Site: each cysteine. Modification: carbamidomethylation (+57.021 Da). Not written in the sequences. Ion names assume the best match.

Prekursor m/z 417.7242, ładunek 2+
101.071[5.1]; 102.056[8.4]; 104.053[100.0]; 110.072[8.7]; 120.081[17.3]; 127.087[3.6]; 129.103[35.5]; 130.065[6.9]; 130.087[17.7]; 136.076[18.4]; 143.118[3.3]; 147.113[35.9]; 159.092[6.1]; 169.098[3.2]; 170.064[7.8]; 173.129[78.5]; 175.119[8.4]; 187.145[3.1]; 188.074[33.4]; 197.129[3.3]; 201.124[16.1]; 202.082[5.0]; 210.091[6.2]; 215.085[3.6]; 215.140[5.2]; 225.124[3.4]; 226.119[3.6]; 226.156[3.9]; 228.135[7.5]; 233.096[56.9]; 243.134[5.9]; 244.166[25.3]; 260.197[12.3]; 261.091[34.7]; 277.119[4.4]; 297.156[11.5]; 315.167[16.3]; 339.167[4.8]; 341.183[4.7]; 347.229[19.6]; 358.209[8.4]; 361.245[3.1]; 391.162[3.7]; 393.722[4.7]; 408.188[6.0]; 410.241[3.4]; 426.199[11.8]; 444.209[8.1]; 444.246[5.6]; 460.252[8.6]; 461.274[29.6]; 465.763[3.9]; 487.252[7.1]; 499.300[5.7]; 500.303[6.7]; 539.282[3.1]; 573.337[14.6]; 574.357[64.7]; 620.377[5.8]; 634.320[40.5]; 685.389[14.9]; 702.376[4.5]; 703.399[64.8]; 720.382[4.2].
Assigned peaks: y1 147.113 | y2 260.197 | y3 347.229 | y4 461.274 | y5 574.357 | y6 703.399 | b2 261.091 | y1-H2O 129.103 | y1-NH3 130.087 | y4-NH3 444.246 | y6-H2O 685.389 | a2 233.096 | int SL-CO 173.129 | int SL 201.124 | int NS 202.082 | int EI-CO 215.140 | int EI-H2O 225.124 | int IN 228.135 | int EI 243.134 | int INS-H2O 297.156 | int INS 315.167 | int EINS 444.209 | imm E 102.056 | imm M 104.053
Likeliest peptide: MEINSLK
How sure: 99%
Molecular formula: C35H63N9O12S; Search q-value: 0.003; Observed mass: 833.434 Da; Order not fixed by the main ion series: none

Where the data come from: Organism: Actinia fragacea. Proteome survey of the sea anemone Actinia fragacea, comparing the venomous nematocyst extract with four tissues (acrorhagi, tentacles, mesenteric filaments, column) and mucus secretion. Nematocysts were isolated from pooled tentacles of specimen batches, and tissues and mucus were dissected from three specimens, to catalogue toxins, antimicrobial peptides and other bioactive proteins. Recorded for this sample: extract: SDT buffer protein extract, trypsin digest. Cleavage enzyme: trypsin. The spectra come from Q Exactive HF, and fragmentation was by HCD.